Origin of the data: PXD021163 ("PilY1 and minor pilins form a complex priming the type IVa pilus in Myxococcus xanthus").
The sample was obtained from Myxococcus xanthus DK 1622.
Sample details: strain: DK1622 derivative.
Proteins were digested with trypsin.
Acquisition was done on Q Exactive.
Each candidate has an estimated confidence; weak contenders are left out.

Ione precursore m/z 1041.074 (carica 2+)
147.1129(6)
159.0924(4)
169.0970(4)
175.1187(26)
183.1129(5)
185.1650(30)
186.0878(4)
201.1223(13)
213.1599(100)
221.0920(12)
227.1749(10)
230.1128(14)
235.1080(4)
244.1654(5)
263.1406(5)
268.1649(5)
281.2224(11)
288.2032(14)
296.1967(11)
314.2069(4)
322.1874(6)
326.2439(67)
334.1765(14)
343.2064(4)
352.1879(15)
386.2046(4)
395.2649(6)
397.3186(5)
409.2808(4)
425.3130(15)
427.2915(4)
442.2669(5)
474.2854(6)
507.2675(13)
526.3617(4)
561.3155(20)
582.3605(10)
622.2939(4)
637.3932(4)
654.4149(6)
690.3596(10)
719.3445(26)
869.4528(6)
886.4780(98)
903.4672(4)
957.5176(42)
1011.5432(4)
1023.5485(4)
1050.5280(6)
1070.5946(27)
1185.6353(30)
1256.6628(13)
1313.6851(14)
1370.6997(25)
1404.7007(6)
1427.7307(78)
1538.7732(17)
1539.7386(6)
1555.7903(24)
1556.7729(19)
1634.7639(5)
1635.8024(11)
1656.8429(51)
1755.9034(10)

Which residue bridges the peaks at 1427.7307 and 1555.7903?
Gap: 128.0596 | Match: glutamine (Q) | Residue mass: 128.0586

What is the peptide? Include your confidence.
VLIVTQGGGADLAPVESWLR - firm

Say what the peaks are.
imm W at 159.0924 | int AP at 169.0970 | y1 at 175.1187 | int VT-H2O at 183.1129 | a2 at 185.1650 | int QG at 186.0878 | int VT at 201.1223 | b2 at 213.1599 | int LI at 227.1749 | int TQ at 230.1128 | int APV at 268.1649 | y2 at 288.2032 | int IVT-H2O at 296.1967 | int IVT at 314.2069 | b3 at 326.2439 | int VTQG at 386.2046 | a4 at 397.3186 | b4 at 425.3130 | int LIVT at 427.2915 | int IVTQ at 442.2669 | y3 at 474.2854 | b5 at 526.3617 | y4 at 561.3155 | b6-NH3 at 637.3932 | b6 at 654.4149 | y5 at 690.3596 | y7-NH3 at 869.4528 | y7 at 886.4780 | y8 at 957.5176 | b11 at 1011.5432 | y9 at 1070.5946 | y10 at 1185.6353 | y11 at 1256.6628 | y12 at 1313.6851 | y13 at 1370.6997 | y14 at 1427.7307 | y15-NH3 at 1538.7732 | y15 at 1555.7903 | y16 at 1656.8429 | y17 at 1755.9034

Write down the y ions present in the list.
y1, y2, y3, y4, y5, y7, y8, y9, y10, y11, y12, y13, y14, y15, y16 and y17.